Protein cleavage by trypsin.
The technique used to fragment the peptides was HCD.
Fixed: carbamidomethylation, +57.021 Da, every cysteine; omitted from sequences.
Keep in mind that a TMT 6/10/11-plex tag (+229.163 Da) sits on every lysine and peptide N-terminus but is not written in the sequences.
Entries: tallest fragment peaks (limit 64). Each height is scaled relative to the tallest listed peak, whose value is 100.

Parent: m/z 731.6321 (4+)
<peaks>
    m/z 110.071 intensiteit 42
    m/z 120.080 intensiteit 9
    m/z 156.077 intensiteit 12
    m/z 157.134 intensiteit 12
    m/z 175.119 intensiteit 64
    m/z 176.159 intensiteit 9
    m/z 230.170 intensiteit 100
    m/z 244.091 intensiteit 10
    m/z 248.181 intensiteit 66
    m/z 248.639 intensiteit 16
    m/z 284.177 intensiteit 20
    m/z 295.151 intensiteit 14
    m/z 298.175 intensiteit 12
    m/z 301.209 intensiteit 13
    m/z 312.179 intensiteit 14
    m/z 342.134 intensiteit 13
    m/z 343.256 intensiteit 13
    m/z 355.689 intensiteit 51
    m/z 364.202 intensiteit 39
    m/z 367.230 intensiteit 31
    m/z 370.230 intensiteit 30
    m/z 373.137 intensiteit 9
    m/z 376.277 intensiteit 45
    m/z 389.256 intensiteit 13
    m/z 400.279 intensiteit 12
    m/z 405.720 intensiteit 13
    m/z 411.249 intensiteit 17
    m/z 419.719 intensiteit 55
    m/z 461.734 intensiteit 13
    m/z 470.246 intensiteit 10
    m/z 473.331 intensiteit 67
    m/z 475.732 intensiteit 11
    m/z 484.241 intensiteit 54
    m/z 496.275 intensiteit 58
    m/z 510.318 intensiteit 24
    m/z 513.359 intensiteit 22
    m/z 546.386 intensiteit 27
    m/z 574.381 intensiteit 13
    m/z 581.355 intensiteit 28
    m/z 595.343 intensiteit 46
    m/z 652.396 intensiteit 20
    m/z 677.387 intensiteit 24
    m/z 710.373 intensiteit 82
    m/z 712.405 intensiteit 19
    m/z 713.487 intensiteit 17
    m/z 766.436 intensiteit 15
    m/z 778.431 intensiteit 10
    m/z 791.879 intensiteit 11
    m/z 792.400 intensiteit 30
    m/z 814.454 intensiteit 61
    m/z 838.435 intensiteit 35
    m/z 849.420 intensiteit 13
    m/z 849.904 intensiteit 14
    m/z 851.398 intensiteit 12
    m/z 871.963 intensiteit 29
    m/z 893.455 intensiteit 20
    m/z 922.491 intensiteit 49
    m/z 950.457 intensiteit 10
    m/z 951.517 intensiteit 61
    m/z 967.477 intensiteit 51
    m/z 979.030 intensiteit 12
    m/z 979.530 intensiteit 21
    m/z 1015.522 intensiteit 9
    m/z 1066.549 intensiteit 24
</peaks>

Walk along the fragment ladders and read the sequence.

From precursor m/z 731.6321 and charge 4+, the neutral mass comes to 2922.499 Da.

y series, read from the C-terminus, starting from water plus a proton (19.018):
y1 175.119: +156.101 = R
y2 312.179: +137.060 = H
y3 411.249: +99.070 = V
y4 510.318: +99.069 = V
y5 581.355: +71.037 = A
y6 652.396: +71.041 = A
y7 766.436: +114.040 = N
y9 951.517: +185.081 = tentatively A + N, or G + Q, order unknown
y10 1066.549: +115.032 = a mass that would fit D
Mass difference, last y ion to MH+: 1856.96 = an unread stretch

b-ion ladder, read starting at the N-terminus, from a single proton (1.007):
b1 367.230: +366.223 = H with the terminal +229.16
b2 496.275: +129.045 = E
b3 595.343: +99.068 = V
b4 710.373: +115.030 = D
b5 838.435: +128.062 = Q
b6 967.477: +129.042 = E

Given the precursor mass, the b ion at 967.477 and the y ion at 1066.549 break bonds that are 890.49 apart: an unread stretch

Reading, N- to C-terminus: HEVDQE<gap 890.49><gap 115.032><gap 185.081>NAAVVHR (unresolved stretches are given as masses).

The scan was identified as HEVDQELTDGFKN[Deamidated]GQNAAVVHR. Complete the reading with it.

Gap 890.49 -> LTDGFK[TMT6plex] (890.506)
Gap 115.032 -> N[Deamidated] (115.027)
Gap 185.081 -> GQ (185.080)
Calculated mass 2922.499 Da; observed 2922.499 Da.

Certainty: 99%
Explained peaks:
- 110.071: immonium H
- 120.080: immonium F
- 175.119: y1
- 230.170: whole tag
- 248.639: b2^2
- 295.151: y2-NH3
- 298.175: b3^2
- 312.179: y2
- 355.689: b4^2
- 367.230: b1
- 373.137: internal DQE
- 411.249: y3
- 419.719: b5^2
- 475.732: b6-NH3^2
- 484.241: b6^2
- 496.275: b2
- 510.318: y4
- 581.355: y5
- 595.343: b3
- 652.396: y6
- 677.387: internal DGFK
- 710.373: b4
- 712.405: y11^2
- 766.436: y7
- 814.454: y13^2
- 838.435: b5
- 871.963: y14^2
- 922.491: y15^2
- 950.457: b6-NH3
- 951.517: y9
- 967.477: b6
- 979.030: y16^2
- 979.530: y16^2 isotope
- 1015.522: b14^2
- 1066.549: y10